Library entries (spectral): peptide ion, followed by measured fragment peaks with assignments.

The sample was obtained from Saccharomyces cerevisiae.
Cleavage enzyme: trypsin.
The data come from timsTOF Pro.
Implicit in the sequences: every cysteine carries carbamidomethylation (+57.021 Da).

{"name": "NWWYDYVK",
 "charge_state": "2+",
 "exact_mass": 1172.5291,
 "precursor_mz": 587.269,
 "mass_to_charge": [199.087, 228.111, 239.081, 242.091, 251.101, 254.189, 268.127, 273.124, 273.132, 274.120, 284.095, 301.131, 321.153, 322.146, 322.156, 350.147, 373.159, 383.151, 392.137, 409.240, 411.142, 423.175, 428.701, 442.158, 442.177, 442.190, 448.152, 453.157, 465.176, 487.204, 489.227, 505.715, 513.233, 521.728, 524.267, 530.753, 541.226, 570.244, 570.745, 577.824, 578.760, 582.332, 584.215, 590.303, 600.248, 601.289, 611.204, 616.218, 628.234, 634.232, 658.406, 682.281, 687.331, 688.304, 699.311, 713.416, 727.308, 838.372, 839.384, 860.476, 873.411, 899.382, 1069.476, 1127.506],
 "abundance": [4, 6, 19, 5, 15, 4, 5, 14, 46, 10, 6, 19, 5, 8, 14, 5, 12, 5, 4, 12, 6, 4, 13, 16, 10, 12, 9, 8, 19, 7, 4, 15, 8, 6, 26, 11, 13, 7, 8, 5, 11, 4, 4, 4, 6, 5, 6, 7, 15, 4, 4, 4, 100, 5, 6, 10, 7, 4, 5, 11, 85, 8, 10, 11],
 "ion": ["", "", "", "", "", "", "", "", "a2", "", "", "b2", "", "", "", "int(WY)", "", "", "", "y3", "", "", "y6-17^2", "int(YDY)", "", "", "", "", "int(WYD)", "b3", "", "", "", "y7-17^2", "y4", "", "int(YDYV)", "", "", "", "prec-17^2", "", "", "", "", "", "", "", "int(WYDY)", "", "", "", "y5", "", "", "", "", "", "", "", "y6", "", "", ""]}
Est. probability: 99%

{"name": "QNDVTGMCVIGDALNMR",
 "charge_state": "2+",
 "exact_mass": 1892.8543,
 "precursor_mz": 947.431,
 "mass_to_charge": [278.082, 307.162, 340.126, 341.107, 358.134, 394.172, 395.159, 412.182, 420.202, 429.207, 430.191, 439.193, 440.177, 457.203, 498.194, 513.230, 514.174, 515.219, 517.210, 517.235, 523.220, 530.260, 533.282, 540.230, 541.244, 547.192, 549.214, 552.237, 558.250, 579.246, 580.232, 580.252, 597.245, 597.267, 604.320, 616.269, 640.799, 670.317, 684.286, 718.312, 729.286, 731.283, 746.318, 756.324, 776.366, 777.422, 778.374, 798.309, 889.322, 889.455, 897.337, 906.335, 938.425, 942.810, 989.522, 1005.410, 1101.464, 1149.560, 1336.613, 1437.690, 1546.694, 1859.830, 1875.847, 1893.856],
 "abundance": [2, 2, 5, 4, 11, 1, 2, 7, 6, 3, 2, 6, 2, 11, 1, 2, 2, 2, 1, 2, 1, 1, 3, 14, 2, 1, 3, 2, 8, 1, 5, 2, 4, 2, 5, 2, 2, 1, 1, 2, 8, 1, 7, 1, 21, 1, 8, 2, 3, 20, 2, 2, 10, 1, 3, 3, 1, 3, 4, 12, 3, 4, 20, 100],
 "ion": ["", "", "b3-18", "b3-17", "b3", "", "", "", "y3", "a4", "int(NDVT)", "b4-18", "b4-17", "b4", "", "", "", "", "", "", "", "", "y4", "", "", "", "", "", "b5", "", "", "", "", "b6-18", "y5", "", "", "", "", "a7", "b7-17", "", "b7", "", "y7", "", "", "", "b8-17", "y8", "", "b8", "prec-18^2", "", "", "b9", "b10-17", "", "y12", "", "", "", "", "prec"]}
Est. probability: 99%

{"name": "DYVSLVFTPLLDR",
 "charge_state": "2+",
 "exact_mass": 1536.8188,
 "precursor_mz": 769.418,
 "mass_to_charge": [245.146, 251.099, 273.144, 279.097, 281.097, 283.620, 300.190, 333.147, 366.127, 378.164, 391.169, 397.206, 399.261, 432.214, 433.241, 439.248, 440.256, 443.246, 447.184, 447.238, 461.202, 464.211, 465.195, 477.250, 496.275, 514.300, 531.300, 532.267, 534.247, 546.500, 550.285, 554.294, 560.242, 560.267, 573.311, 578.278, 613.365, 614.315, 616.863, 621.863, 651.350, 677.347, 694.842, 697.321, 714.390, 714.411, 719.401, 729.471, 735.400, 748.859, 754.381, 809.398, 824.410, 845.508, 861.450, 861.480, 898.475, 960.516, 960.547, 988.470, 1057.624, 1073.627, 1160.668, 1535.837],
 "abundance": [4, 33, 5, 24, 5, 4, 7, 4, 4, 29, 4, 5, 7, 4, 5, 4, 4, 4, 29, 4, 17, 3, 39, 4, 6, 5, 6, 4, 4, 5, 19, 4, 8, 78, 4, 23, 28, 5, 4, 5, 4, 51, 5, 5, 8, 50, 5, 4, 5, 4, 4, 4, 8, 6, 14, 100, 5, 8, 47, 6, 4, 6, 13, 63],
 "ion": ["", "a2", "", "b2", "", "", "int(VSL)", "", "", "b3", "", "", "int(VSLV)", "", "", "", "", "", "b4-18", "", "", "", "b4", "", "", "", "", "", "", "", "a5", "", "", "b5-18", "", "b5", "y5", "", "", "y11-17^2", "", "b6", "", "", "", "y6", "", "", "", "", "", "", "b7", "", "", "y7", "", "", "y8", "", "", "y9", "y10", ""]}
Est. probability: 99%

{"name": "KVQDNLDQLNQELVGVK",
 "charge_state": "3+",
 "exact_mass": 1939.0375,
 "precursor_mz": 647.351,
 "mass_to_charge": [303.204, 344.172, 354.190, 369.176, 387.231, 407.209, 413.712, 415.720, 421.711, 425.242, 429.181, 443.746, 443.759, 454.230, 458.231, 470.737, 471.235, 472.737, 485.218, 492.276, 496.264, 513.783, 515.352, 555.259, 558.970, 568.280, 569.275, 584.804, 585.300, 585.784, 600.288, 604.816, 609.787, 615.335, 636.337, 639.328, 642.024, 642.342, 644.399, 650.337, 661.308, 681.345, 693.942, 698.380, 706.329, 713.851, 747.367, 754.456, 756.428, 769.893, 772.450, 773.435, 813.402, 830.436, 848.433, 869.469, 874.953, 880.443, 886.496, 910.942, 926.434, 927.981, 941.470, 1054.558],
 "abundance": [33, 15, 9, 8, 8, 9, 8, 8, 9, 10, 9, 18, 28, 14, 11, 9, 17, 11, 9, 11, 10, 8, 51, 9, 11, 13, 28, 27, 55, 9, 8, 9, 9, 10, 12, 9, 20, 19, 21, 11, 8, 13, 10, 38, 10, 19, 10, 31, 12, 13, 60, 9, 100, 31, 10, 22, 35, 11, 62, 9, 8, 9, 54, 14],
 "ion": ["y3", "", "", "", "", "b7^2", "", "", "", "", "", "", "y8^2", "b4-17", "", "", "b8^2", "", "", "", "", "", "y5", "", "", "b5-17", "", "b10^2", "b5", "", "", "", "", "", "", "", "", "", "y6", "", "", "b6-17", "", "b6", "", "", "", "y7-18", "", "b13^2", "y7", "", "b7", "", "y15-17^2", "y8-17", "", "", "y8", "", "", "", "b8", "b9"]}
Est. probability: 99%

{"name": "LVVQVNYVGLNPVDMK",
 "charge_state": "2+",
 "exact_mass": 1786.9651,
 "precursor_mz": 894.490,
 "mass_to_charge": [213.163, 244.166, 267.213, 289.186, 312.229, 326.169, 329.256, 393.180, 411.293, 423.256, 440.284, 442.290, 457.208, 506.246, 511.358, 513.357, 522.302, 522.330, 539.350, 541.359, 568.304, 589.304, 590.303, 604.309, 619.813, 653.395, 675.776, 689.394, 695.322, 702.373, 703.340, 717.376, 729.877, 733.358, 735.915, 769.279, 771.448, 779.364, 779.899, 788.440, 800.435, 816.433, 816.455, 823.891, 826.413, 856.455, 873.426, 873.449, 875.454, 885.968, 891.376, 897.465, 923.451, 972.524, 973.523, 976.952, 1135.547, 1249.619, 1334.667, 1476.745, 1575.804, 1657.865, 1787.975, 1790.840],
 "abundance": [10, 14, 9, 12, 20, 19, 12, 17, 14, 9, 56, 10, 15, 9, 14, 10, 10, 11, 60, 10, 8, 29, 35, 28, 10, 28, 9, 9, 8, 8, 39, 12, 13, 20, 10, 11, 8, 8, 8, 14, 8, 23, 13, 8, 18, 8, 14, 42, 18, 14, 9, 8, 9, 9, 15, 10, 14, 11, 47, 39, 31, 28, 100, 23],
 "ion": ["b2", "", "", "", "b3", "", "", "y3", "", "b4-17", "b4", "", "", "", "a5", "", "", "b5-17", "b5", "", "y10^2", "y5", "", "", "", "b6", "", "", "", "", "y6", "", "y13-18^2", "", "", "", "", "", "y14-17^2", "", "", "y7", "b7", "", "", "", "", "y8", "", "prec-17^2", "", "", "", "y9", "", "", "", "y11", "", "y13", "y14", "y15-17", "prec", ""]}
Est. probability: 99%

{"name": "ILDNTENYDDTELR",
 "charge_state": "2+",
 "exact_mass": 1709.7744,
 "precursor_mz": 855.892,
 "mass_to_charge": [227.175, 230.077, 279.096, 304.172, 349.147, 371.187, 411.226, 450.210, 485.295, 491.178, 500.287, 501.196, 518.268, 518.290, 530.298, 537.238, 538.221, 539.209, 547.225, 557.296, 558.184, 558.267, 584.318, 588.755, 591.303, 598.584, 607.211, 633.217, 669.302, 686.324, 708.284, 717.221, 733.800, 734.363, 735.315, 748.348, 749.344, 749.903, 761.419, 765.352, 773.391, 776.831, 783.366, 793.369, 799.348, 801.890, 802.383, 811.794, 833.880, 837.273, 838.376, 847.375, 848.401, 854.120, 857.494, 911.406, 929.413, 937.451, 1025.429, 1153.533, 1154.490, 1239.506, 1710.771, 1712.771],
 "abundance": [8, 13, 7, 6, 4, 6, 5, 7, 4, 9, 13, 10, 8, 7, 5, 6, 4, 5, 6, 7, 16, 5, 6, 4, 5, 4, 9, 6, 6, 4, 4, 5, 11, 5, 7, 10, 11, 7, 6, 5, 5, 9, 4, 4, 21, 5, 6, 6, 9, 7, 6, 16, 8, 7, 7, 15, 5, 5, 4, 4, 7, 7, 100, 55],
 "ion": ["b2", "", "", "", "", "", "", "", "", "", "y4-18", "", "", "y4", "", "", "", "", "", "b5", "", "", "", "", "", "", "", "", "b6-17", "b6", "", "", "y12-18^2", "", "", "y6", "", "", "", "", "", "", "", "", "y13^2", "", "", "", "", "", "", "prec-17^2", "", "", "", "y7", "", "", "", "", "y9", "", "prec", ""]}
Est. probability: 99%